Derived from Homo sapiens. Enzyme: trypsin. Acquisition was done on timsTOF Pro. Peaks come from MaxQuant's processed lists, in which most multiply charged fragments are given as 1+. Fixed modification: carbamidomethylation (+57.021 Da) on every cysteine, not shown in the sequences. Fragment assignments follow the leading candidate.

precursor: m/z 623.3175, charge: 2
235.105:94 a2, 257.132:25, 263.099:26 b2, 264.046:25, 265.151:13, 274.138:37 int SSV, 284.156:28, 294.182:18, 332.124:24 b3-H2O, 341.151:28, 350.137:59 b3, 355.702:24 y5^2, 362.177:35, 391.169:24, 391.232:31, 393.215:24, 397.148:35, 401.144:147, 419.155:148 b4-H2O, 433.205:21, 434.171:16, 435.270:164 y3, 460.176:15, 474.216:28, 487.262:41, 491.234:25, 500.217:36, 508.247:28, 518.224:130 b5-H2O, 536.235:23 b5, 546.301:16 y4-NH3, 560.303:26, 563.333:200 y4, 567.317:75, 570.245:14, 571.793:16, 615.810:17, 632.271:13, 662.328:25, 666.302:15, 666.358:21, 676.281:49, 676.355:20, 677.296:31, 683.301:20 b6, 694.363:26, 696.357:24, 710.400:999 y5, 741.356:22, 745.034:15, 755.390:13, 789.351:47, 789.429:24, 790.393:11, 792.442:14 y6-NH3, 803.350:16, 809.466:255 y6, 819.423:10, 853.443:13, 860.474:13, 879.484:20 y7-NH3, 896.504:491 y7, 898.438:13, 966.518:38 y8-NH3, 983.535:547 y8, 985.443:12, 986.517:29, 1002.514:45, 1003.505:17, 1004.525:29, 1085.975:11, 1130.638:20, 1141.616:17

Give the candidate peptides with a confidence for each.
#1 DFSSVFQFLR, probability 0.99

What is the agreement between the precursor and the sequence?
Against the calculated m/z of 623.3168, the error is +1.2 ppm.

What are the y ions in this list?
y3, y4, y5, y6, y7 and y8.

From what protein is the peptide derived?
3-hydroxyisobutyrate dehydrogenase, mitochondrial (HIBADH, P31937), residues 322 to 331.

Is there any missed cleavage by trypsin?
Missed cleavages: none.